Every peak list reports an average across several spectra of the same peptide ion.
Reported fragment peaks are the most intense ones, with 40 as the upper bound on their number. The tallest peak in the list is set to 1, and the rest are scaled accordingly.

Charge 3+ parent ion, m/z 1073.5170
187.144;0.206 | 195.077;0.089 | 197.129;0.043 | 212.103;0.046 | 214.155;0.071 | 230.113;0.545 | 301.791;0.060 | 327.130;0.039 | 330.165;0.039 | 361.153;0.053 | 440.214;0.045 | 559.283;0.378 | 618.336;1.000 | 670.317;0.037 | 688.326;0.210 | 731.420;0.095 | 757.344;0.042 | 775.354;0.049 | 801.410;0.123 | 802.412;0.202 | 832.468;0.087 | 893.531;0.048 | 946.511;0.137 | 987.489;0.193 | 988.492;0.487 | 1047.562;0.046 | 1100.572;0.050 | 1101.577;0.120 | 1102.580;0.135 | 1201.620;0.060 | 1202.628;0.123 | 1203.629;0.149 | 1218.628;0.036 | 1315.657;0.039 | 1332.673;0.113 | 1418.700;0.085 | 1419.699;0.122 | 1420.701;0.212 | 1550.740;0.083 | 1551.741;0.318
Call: TGAELTLDGATFSVQT(ph)TLNNGTNTIPFQAR
Certainty: 20%
Not ruled out: TGAELTLDGATFSVQTT(ph)LNNGTNTIPFQAR, 20%; TGAELTLDGAT(ph)FSVQTTLNNGTNTIPFQAR, 15%; TGAELTLDGATFS(ph)VQTTLNNGTNTIPFQAR, 15%
Fragment annotation, taking the likeliest candidate:
618.34  y5
731.42  y6
832.47  y7
946.51  y8
1047.56  y9
1218.63  y11
1332.67  y12
230.11  b3
1550.74  y29-NH3²⁺
212.10  b3-H2O
330.17  int TLD

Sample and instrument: The analysed material came from Escherichia coli. Fragmentation used: HCD.